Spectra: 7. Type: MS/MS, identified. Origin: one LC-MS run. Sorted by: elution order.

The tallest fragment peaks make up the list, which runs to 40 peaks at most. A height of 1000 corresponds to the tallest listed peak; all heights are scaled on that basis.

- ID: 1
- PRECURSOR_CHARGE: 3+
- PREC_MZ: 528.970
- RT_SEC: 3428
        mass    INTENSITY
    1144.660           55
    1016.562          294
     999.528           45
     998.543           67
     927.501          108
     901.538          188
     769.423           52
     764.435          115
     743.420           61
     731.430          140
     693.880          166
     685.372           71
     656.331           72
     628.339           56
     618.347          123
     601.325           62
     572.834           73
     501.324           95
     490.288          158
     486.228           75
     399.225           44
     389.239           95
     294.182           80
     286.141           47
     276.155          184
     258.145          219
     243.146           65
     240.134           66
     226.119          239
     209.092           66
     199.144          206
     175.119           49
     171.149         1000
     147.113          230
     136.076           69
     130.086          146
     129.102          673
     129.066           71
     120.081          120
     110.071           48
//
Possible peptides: {"VVGANKDGLLQTIEK": "almost certain, 99%"}
Backbone bonds with an ion: 11 of 14 | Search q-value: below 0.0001 | Protein match: Thioredoxin domain-containing protein (A0A3Q7GB48) | Measured neutral mass: 1583.888 Da
Labelled peaks:
129.07 → internal GA
129.10 → y1-H2O
130.09 → y1-NH3
147.11 → y1
171.15 → a2
199.14 → b2
243.15 → internal NK
258.15 → y2-H2O
276.16 → y2
286.14 → internal DGL
389.24 → y3
399.23 → internal DGLL
490.29 → y4
572.83 → y10++
601.33 → y5-NH3
618.35 → y5
685.37 → y13-NH3++
693.88 → y13++
731.43 → y6
743.42 → y14++
901.54 → y8
998.54 → y9-H2O
999.53 → y9-NH3
1016.56 → y9
1144.66 → y10

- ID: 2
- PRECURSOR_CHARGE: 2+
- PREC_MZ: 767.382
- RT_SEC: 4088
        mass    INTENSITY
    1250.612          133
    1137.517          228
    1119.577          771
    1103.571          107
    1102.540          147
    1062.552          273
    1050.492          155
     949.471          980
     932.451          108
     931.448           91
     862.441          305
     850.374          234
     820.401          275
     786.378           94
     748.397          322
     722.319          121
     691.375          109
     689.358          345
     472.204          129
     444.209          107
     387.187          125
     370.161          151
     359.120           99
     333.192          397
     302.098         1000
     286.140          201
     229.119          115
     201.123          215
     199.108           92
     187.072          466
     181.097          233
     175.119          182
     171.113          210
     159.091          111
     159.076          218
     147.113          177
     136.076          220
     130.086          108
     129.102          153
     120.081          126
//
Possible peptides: {"GEDLGLSNGGSTLWK": "almost certain, 99%"}
Backbone bonds with an ion: 10 of 14 | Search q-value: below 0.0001 | Protein match: Beta-galactosidase (TBG5, E3UVW7) | Measured neutral mass: 1532.749 Da
Labelled peaks:
129.10 → y1-H2O
130.09 → y1-NH3
147.11 → y1
159.08 → a2
159.09 → imm. W
171.11 → internal LG
187.07 → b2
201.12 → internal LS
229.12 → internal DL
286.14 → internal DLG
302.10 → b3
333.19 → y2
444.21 → a5
472.20 → b5
691.38 → y6
748.40 → y7
862.44 → y8
932.45 → y9-NH3
949.47 → y9
1062.55 → y10
1119.58 → y11

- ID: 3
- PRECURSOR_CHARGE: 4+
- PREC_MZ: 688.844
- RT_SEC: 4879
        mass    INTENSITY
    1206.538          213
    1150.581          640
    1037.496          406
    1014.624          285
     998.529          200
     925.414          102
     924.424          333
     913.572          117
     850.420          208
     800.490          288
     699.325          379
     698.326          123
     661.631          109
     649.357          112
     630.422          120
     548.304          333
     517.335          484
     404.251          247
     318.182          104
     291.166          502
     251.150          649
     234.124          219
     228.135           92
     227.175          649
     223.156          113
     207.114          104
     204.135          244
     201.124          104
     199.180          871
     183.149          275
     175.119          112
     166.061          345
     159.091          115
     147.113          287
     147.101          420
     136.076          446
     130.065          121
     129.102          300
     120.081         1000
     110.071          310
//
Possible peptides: {"LHAFNDLLEHNNKDDC[Carbamidomethyl]WLLISGK": "highly likely, 90%"}
Backbone bonds with an ion: 9 of 22 | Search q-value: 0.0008 | Protein match: Cytochrome b5 heme-binding domain-containing protein (LOC101261457, A0A3Q7ELN5) | Measured neutral mass: 2751.347 Da
Labelled peaks:
110.07 → imm. H
120.08 → imm. F
129.10 → y1-H2O
147.11 → y1
159.09 → imm. W
204.14 → y2
223.16 → a2
251.15 → b2
291.17 → y3
404.25 → y4
517.34 → y5
630.42 → y6
698.33 → b6
850.42 → y14++

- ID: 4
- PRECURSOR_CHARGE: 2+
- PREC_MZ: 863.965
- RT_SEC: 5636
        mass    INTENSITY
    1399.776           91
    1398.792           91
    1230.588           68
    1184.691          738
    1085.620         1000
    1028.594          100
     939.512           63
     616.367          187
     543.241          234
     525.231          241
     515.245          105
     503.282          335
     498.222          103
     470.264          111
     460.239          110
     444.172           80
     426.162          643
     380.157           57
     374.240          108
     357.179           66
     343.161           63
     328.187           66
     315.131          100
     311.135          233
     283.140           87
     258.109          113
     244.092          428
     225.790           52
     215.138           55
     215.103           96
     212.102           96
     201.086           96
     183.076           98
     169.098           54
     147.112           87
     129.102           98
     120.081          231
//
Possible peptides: {"EAGADVVGGLELIENIK": "almost certain, 99%"}
Backbone bonds with an ion: 11 of 16 | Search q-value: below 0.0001 | Protein match: CL1 (A0A3Q7J4F8) | Measured neutral mass: 1725.915 Da
Labelled peaks:
129.10 → y1-H2O
147.11 → y1
183.08 → b2-H2O
201.09 → b2
215.10 → internal DV
244.09 → internal EN
258.11 → b3
311.14 → b4-H2O
315.13 → internal AGAD
343.16 → internal GADV
357.18 → internal IEN
374.24 → y3
426.16 → b5-H2O
444.17 → b5
470.26 → internal LIEN
503.28 → y4
515.25 → a6
525.23 → b6-H2O
543.24 → b6
616.37 → y5
1028.59 → y9
1085.62 → y10
1184.69 → y11
1398.79 → y13

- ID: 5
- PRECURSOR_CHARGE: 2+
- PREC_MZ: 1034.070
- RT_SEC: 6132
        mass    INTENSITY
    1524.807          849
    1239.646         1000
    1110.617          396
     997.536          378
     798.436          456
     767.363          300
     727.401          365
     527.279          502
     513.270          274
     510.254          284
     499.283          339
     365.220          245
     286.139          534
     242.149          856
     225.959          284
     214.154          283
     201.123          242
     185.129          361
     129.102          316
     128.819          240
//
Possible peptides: {"KQLEDIAAQLEIGDIQLAV": "highly likely, 90%"}
Backbone bonds with an ion: 7 of 18 | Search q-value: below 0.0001 | Protein match: ATP synthase delta chain, chloroplastic (A0A3Q7JX44) | Measured neutral mass: 2066.125 Da
Labelled peaks:
185.13 → internal IA
214.15 → internal QL-CO
242.15 → internal QL
286.14 → internal IGD
499.28 → b4
727.40 → b6
798.44 → b7
997.54 → b9
1110.62 → b10
1239.65 → b11
1524.81 → b14

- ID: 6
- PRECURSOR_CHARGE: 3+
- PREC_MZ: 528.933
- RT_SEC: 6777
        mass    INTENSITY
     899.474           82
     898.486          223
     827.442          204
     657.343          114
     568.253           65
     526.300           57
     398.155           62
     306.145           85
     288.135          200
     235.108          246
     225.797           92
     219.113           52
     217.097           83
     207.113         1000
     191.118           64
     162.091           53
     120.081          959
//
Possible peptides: {"SFFSAFAGLMEHIK": "highly likely, 90%"}
Backbone bonds with an ion: 5 of 13 | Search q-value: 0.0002 | Protein match: 26S proteasome regulatory subunit RPN7 (LOC101267619, A0A3Q7I1J2) | Measured neutral mass: 1583.777 Da
Labelled peaks:
120.08 → imm. F
191.12 → internal AF-CO
207.11 → a2
217.10 → b2-H2O
219.11 → internal AF
235.11 → b2
288.14 → internal FSA-H2O
306.15 → internal FSA
526.30 → y4
657.34 → y5
827.44 → y7
898.49 → y8

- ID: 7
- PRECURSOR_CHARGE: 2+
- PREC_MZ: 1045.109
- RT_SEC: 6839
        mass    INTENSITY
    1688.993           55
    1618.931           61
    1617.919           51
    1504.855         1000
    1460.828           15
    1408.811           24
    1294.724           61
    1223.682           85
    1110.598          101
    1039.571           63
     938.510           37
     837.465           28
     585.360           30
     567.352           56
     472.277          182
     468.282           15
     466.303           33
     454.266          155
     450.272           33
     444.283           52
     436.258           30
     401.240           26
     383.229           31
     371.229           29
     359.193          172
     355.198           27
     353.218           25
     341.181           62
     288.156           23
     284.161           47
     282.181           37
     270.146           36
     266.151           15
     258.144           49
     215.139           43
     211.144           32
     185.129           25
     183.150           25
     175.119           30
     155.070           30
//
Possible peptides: {"ITSVAIPLALATTATFMIVR": "almost certain, 99%"}
Backbone bonds with an ion: 11 of 19 | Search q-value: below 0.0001 | Protein match: Uncharacterized protein (LOC101251150, A0A3Q7IZY2) | Measured neutral mass: 2088.203 Da
Labelled peaks:
175.12 → y1
183.15 → internal IP-CO
185.13 → internal AI
211.14 → internal IP
215.14 → b2
258.14 → internal SVA
270.15 → internal TSV-H2O
282.18 → internal AIP
284.16 → b3-H2O
288.16 → internal TSV
359.19 → internal TSVA
371.23 → internal SVAI
383.23 → b4-H2O
401.24 → b4
444.28 → a5
454.27 → b5-H2O
466.30 → internal PLALA
472.28 → b5
567.35 → b6-H2O
585.36 → b6
837.47 → y7
938.51 → y8
1039.57 → y9
1110.60 → y10
1223.68 → y11
1294.72 → y12
1504.86 → y14
1688.99 → y16

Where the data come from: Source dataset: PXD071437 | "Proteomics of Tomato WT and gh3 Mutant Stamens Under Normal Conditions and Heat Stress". Sample from Solanum lycopersicum. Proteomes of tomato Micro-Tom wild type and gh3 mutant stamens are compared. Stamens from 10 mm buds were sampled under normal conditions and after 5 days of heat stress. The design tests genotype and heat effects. Conditions of this sample: strain: Micro-Tom; material: stamens from 10 mm floral buds. Digested with trypsin. Acquisition instrument: Q Exactive.